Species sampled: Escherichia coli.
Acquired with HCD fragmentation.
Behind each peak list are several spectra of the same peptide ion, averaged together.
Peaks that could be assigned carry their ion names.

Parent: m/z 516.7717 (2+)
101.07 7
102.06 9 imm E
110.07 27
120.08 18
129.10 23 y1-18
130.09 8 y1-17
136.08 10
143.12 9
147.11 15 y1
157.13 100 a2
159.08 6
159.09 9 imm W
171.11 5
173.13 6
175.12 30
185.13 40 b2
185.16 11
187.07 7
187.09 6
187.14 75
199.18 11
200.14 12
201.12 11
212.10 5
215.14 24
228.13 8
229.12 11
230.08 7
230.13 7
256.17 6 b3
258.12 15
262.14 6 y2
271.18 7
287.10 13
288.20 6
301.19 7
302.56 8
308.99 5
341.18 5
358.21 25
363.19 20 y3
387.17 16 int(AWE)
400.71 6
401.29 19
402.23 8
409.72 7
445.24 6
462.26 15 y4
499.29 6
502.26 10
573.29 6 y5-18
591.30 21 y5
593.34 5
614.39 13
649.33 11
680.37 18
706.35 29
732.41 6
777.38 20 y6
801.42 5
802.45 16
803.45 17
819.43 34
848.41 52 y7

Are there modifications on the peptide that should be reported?
No reportable modification.

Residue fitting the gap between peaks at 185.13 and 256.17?
Subtraction gives 71.04, which matches the residue mass of alanine (A) (71.04).

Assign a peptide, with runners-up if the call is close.
AIAWEVTDK
Est. probability: 99%

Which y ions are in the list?
y1, y2, y3, y4, y5, y6 and y7.

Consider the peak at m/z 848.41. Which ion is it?
m/z 848.41: y7, the last 7 residues (AWEVTDK), charge 1+.

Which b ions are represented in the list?
b2 and b3.

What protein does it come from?
Protein YdeP (ydeP, P77561), residues 72 to 80.